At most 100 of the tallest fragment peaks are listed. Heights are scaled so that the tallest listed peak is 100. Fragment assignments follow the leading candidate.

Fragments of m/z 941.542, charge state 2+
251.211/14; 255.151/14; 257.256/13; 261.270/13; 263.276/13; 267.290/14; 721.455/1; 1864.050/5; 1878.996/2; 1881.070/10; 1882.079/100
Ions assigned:
721.455  y4
1882.079  prec
Possible sequences:
#1 [TMTpro]-GELLEVTDGNVK[TMTpro] (60%)
#2 none of these (40%)

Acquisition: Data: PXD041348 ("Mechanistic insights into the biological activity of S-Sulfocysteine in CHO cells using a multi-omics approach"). Organism: Cricetulus griseus. Conditions of this sample: run type: fraction series; strain: CHO-K1 GS; material: cells; extract: tryptic peptides, high pH reversed-phase fraction; fraction: fraction 2. Cleavage enzyme: trypsin. The experiment used timsTOF Pro as its mass spectrometer.